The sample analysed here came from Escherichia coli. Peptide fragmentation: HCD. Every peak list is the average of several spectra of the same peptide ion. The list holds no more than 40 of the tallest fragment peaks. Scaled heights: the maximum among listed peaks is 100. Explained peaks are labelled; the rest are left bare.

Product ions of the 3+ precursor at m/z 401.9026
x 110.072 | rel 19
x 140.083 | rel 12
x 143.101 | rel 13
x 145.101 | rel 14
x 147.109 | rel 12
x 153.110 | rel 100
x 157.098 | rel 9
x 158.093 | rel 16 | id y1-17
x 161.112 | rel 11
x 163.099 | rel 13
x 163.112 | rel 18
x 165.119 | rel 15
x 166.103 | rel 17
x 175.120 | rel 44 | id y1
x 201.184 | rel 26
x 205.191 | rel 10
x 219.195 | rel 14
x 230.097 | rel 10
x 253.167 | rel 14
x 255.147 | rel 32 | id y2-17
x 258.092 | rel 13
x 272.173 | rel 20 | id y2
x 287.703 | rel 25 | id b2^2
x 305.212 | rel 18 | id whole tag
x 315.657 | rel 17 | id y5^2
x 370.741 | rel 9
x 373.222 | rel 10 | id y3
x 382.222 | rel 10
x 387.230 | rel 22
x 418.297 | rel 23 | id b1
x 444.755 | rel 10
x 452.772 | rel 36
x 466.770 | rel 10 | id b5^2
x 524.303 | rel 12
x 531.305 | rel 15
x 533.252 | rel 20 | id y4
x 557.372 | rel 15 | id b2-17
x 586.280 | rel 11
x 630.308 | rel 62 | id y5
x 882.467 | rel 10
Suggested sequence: [iTRAQ8plex]-LRPC[Carbamidomethyl]TPR
Match probability: 99%
PTMs: an iTRAQ 8-plex tag on the N-terminus and carbamidomethylation on C4 | Molecular formula: C44[13C]7H90N17[15N]O13S | Protein: Bifunctional protein FolD (folD, P24186) | Protein positions: 138-144 | Protein's organism: Escherichia coli